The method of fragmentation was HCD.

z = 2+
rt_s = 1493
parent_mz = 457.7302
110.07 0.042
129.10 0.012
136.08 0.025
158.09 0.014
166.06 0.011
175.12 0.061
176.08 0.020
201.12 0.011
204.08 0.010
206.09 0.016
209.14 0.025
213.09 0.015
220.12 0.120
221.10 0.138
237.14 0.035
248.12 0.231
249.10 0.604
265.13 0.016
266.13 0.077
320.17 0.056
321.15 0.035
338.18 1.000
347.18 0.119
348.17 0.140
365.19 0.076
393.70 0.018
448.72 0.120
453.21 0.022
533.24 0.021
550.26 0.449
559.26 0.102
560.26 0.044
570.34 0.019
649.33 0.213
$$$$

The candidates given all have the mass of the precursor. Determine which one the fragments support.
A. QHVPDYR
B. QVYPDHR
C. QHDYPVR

A = QHVPDYR. Looking at matched b and y ions, we get 8 for A, 2 for B and 4 for C.

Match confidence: confident
What each peak is: 110.07 [imm. H], 136.08 [imm. Y], 158.09 [y1-NH3], 175.12 [y1], 209.14 [int(HV-CO)], 213.09 [int(PD)], 237.14 [int(HV)], 248.12 [b2-H2O], 249.10 [b2-NH3], 266.13 [b2], 320.17 [y2-H2O], 321.15 [y2-NH3], 338.18 [y2], 347.18 [b3-H2O], 348.17 [b3-NH3], 365.19 [b3], 393.70 [y6++], 448.72 [prec-H2O++], 453.21 [y3], 533.24 [y4-NH3], 550.26 [y4], 559.26 [b5-H2O], 649.33 [y5]